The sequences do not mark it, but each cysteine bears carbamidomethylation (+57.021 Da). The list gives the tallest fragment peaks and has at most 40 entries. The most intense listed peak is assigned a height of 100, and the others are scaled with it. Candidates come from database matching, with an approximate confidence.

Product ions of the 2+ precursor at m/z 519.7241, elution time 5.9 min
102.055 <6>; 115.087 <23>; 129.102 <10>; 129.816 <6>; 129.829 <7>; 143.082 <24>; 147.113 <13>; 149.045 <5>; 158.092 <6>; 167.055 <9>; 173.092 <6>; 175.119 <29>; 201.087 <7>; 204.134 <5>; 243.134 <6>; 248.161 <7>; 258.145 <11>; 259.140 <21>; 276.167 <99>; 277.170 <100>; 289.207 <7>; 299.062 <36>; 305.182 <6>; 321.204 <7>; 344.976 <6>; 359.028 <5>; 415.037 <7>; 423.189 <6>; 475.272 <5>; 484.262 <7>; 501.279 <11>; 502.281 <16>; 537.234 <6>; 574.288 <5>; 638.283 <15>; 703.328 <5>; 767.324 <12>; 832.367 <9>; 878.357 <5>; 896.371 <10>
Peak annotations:
  147.113 y(1) +K
  423.189 y(3) +M[Oxidation]E
  537.234 y(4) +N
  638.283 y(5) +T
  767.324 y(6) +E
  896.371 y(7) +E
  143.082 b(2) +AA
  129.102 y(1)-H2O
  258.145 y(2)-H2O
  703.328 y(6)-CH4SO
  832.367 y(7)-CH4SO
  878.357 y(7)-H2O
  115.087 a(2)
  102.055 imm(E)
Match: AAEETNM[Oxidation]EK (very high, 99%)
Formula: C40H67N11O19S
Monoisotopic mass: 1037.4335 Da
Error: +0.1 ppm
Matched intensity: 26%
Backbone bonds with an ion: 6 of 8
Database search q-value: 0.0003
Observed mass: 1037.434 Da
Order not shown by the fragments: M7-E8

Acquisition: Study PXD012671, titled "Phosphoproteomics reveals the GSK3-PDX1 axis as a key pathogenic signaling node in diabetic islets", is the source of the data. The study covers Homo sapiens and Mus musculus. Peptides were produced with trypsin as the protease. Mass spectrometer: Q Exactive. Fragmentation method: HCD.